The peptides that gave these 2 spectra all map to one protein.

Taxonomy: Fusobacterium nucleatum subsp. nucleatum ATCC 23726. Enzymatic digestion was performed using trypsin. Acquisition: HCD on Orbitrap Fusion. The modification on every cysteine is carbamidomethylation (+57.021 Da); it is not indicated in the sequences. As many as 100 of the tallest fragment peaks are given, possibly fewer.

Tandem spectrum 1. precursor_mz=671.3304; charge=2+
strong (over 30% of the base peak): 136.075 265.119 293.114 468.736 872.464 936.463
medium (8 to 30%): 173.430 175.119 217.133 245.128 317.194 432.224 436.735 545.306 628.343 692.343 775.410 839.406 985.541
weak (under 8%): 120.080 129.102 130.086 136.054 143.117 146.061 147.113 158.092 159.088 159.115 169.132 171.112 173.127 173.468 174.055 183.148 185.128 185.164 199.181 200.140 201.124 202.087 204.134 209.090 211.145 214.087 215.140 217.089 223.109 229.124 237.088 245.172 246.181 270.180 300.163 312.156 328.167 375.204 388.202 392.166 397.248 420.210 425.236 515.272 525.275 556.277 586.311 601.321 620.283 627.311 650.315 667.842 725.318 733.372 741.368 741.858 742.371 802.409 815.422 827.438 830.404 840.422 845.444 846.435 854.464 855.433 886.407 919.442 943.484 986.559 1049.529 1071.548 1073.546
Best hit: YEIPFM(ox)LDAAR
How sure: almost certain
Could also be: -
Assigned peaks: 872.464 is y8-CH4SO, 293.114 is b2, 265.119 is a2, 936.463 is y8, 136.075 is Imm-Y, 468.736 is y8 2+, 317.194 is y3, 692.343 is y6, 628.343 is y6-CH4SO, 217.133 is int. PF-CO, 775.410 is y7-CH4SO, 839.406 is y7, 545.306 is y5, 175.119 is y1, 436.735 is y8-CH4SO 2+, 245.128 is int. PF, 432.224 is y4, 120.080 is Imm-F, 392.166 is int. PFM(ox), 420.210 is y7 2+, 211.145 is int. IP, 919.442 is y8-NH3, 525.275 is y9 2+, 183.148 is int. IP-CO, 650.315 is b5, 300.163 is y3-NH3, 158.092 is y1-NH3

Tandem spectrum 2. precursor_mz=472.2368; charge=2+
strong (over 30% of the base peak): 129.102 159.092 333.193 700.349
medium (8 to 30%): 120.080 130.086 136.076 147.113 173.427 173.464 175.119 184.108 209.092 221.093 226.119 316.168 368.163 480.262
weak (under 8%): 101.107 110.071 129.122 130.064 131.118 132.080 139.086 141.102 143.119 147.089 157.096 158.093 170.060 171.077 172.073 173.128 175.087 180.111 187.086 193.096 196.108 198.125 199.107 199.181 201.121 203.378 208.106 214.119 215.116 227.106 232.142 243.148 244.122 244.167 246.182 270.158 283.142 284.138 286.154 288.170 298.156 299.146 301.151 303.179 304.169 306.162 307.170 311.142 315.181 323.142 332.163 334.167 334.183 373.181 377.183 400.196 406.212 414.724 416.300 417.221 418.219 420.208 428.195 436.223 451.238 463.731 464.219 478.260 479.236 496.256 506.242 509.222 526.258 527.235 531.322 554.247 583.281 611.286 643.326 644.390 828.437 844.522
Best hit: DKGYFWK
How sure: almost certain
Could also be: -
Assigned peaks: 129.102 is y1-H2O, 159.092 is Imm-W, 700.349 is y5, 333.193 is y2, 147.113 is y1, 120.080 is Imm-F, 130.086 is y1-NH3, 226.119 is b2-H2O, 368.163 is int. GYF, 480.262 is y3, 221.093 is int. GY, 136.076 is Imm-Y, 316.168 is y2-NH3, 406.212 is y6-NH3 2+, 227.106 is b2-NH3, 436.223 is a4, 414.724 is y6 2+, 643.326 is y4, 283.142 is b3-H2O, 193.096 is int. GY-CO, 464.219 is b4, 496.256 is int. KGYF, 315.181 is y2-H2O, 311.142 is int. YF, 611.286 is b5, 828.437 is y6, 463.731 is precursor-NH3 2+, 301.151 is b3, 101.107 is Imm-K

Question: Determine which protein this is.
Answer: Beta-eliminating lyase (tnaA, D5RF17).

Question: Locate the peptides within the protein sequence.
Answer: YEIPFMLDAAR (270-280), DKGYFWK (334-340).

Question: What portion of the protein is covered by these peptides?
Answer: 18 of 545 residues; coverage 3%.